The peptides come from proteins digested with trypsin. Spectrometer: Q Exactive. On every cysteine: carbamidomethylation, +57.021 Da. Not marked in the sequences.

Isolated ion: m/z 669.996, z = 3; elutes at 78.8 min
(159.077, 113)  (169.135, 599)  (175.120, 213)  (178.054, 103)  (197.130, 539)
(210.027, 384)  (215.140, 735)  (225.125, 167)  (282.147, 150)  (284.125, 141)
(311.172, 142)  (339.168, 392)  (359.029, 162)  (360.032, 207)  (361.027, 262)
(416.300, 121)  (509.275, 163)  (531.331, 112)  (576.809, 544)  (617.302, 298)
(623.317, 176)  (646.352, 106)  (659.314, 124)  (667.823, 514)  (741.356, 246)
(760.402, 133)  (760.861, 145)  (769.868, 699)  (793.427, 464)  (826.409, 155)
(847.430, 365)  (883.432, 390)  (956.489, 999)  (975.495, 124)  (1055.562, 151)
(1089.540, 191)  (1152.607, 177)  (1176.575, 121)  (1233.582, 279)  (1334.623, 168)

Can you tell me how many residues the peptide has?
19 amino acid residues.

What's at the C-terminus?
R (arginine).

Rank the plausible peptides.
ELGGLGFTGSNQSNDDLKR (very strong)

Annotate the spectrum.
y1: 175.12
y3: 416.30
y4: 531.33
y5: 646.35
y6: 760.40
y7: 847.43
y8: 975.50
y9: 1089.54
y10: 1176.58
y11: 1233.58
y11 2+: 617.30
y12: 1334.62
y12 2+: 667.82
y13 2+: 741.36
y14 2+: 769.87
y15 2+: 826.41
y17 2+: 883.43
y12-NH3 2+: 659.31
y14-H2O 2+: 760.86
b2-H2O: 225.13
b3-H2O: 282.15
b4-H2O: 339.17
b6-H2O: 509.28
a2: 215.14
internal TG: 159.08

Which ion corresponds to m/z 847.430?
m/z: 847.430 | Ion: y7 | Description: the last 7 residues (SNDDLKR), charge 1+